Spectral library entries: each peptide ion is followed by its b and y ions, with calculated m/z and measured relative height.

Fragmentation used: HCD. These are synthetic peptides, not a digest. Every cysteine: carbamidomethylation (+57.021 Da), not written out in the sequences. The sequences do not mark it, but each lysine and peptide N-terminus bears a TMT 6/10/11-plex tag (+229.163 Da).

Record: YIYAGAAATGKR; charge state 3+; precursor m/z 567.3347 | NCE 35
381.245 10 y5++
393.234 74 b1
416.764 6 y6++
452.282 10 y7++
506.318 52 b2
516.312 32 y9++
597.843 84 y10++
654.385 100 y11++
669.381 23 b3
761.483 16 y5
797.440 58 b5
832.520 10 y6
868.477 32 b6
903.557 10 y7
939.514 13 b7
1031.616 19 y9
1194.679 16 y10
1307.763 6 y11

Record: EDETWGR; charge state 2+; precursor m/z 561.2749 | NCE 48
175.119 100 y1
232.140 22 y2
260.137 19 y4++
359.213 27 b1
418.220 17 y3
474.240 94 b2
519.267 26 y4
603.282 68 b3
648.310 41 y5
704.330 30 b4
763.337 12 y6
890.409 2 b5

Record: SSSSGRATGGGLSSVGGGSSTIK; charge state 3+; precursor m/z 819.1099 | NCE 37
317.202 14 b1
376.276 100 y1
396.214 8 b6++
404.234 7 b2
489.360 25 y2
590.407 20 y3
624.331 9 b12++
667.847 20 b13++
677.440 17 y4
711.363 42 b14++
760.897 23 b15++
764.472 16 y5
789.408 18 b16++
817.918 8 b17++
821.493 13 y6
846.429 13 b18++
878.514 17 y7
889.945 14 b19++
933.461 6 b20++
935.536 62 y8
983.985 9 b21++
1026.548 11 y21++
1034.604 7 y9
1040.527 9 b22++
1070.064 9 y22++

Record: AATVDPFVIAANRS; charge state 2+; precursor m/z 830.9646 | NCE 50
262.151 13 y2
301.207 87 b1
372.244 62 b2
376.194 6 y3
447.231 8 y4
473.292 57 b3
518.268 6 y5
572.361 17 b4
631.352 4 y6
687.387 100 b5
730.421 2 y7
784.440 8 b6
931.509 8 b7
974.542 19 y9

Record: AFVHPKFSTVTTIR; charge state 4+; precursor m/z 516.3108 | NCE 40
175.119 37 y1
288.203 4 y2
301.207 31 b1
342.705 12 b4++
380.243 6 b6+++
389.251 5 y3
429.266 4 b7+++
448.276 100 b2
458.276 2 b8+++
490.298 21 y4
547.344 100 b3
589.367 14 y5
641.390 14 y9++
684.403 16 b4
686.911 2 b8++
689.916 57 y10++
690.414 54 y6
737.435 1 b9++
758.446 4 y11++
777.446 20 y7
924.515 16 y8

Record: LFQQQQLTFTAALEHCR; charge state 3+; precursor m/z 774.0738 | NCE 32
175.119 14 y1
236.608 4 y3++
335.150 16 y2
343.254 26 b1
357.671 5 y5++
393.190 11 y6++
428.708 11 y7++
472.209 39 y3
479.232 12 y8++
490.323 40 b2
552.766 11 y9++
601.251 40 y4
618.381 100 b3
714.335 47 y5
746.440 98 b4
785.372 74 y6
851.920 5 y14++
856.409 72 y7
874.498 81 b5
957.457 84 y8
1002.557 60 b6
1104.526 75 y9
1115.641 30 b7
1205.573 88 y10
1216.689 18 b8
1318.657 33 y11
1446.716 11 y12

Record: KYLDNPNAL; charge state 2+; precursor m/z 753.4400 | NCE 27
414.235 19 y4
489.805 55 b4++
528.278 11 y5
546.826 27 b5++
587.428 4 b1
595.353 11 b6++
652.374 61 b7++
687.893 100 b8++
750.491 2 b2
863.576 3 b3
919.452 1 y8
978.602 12 b4
1092.645 14 b5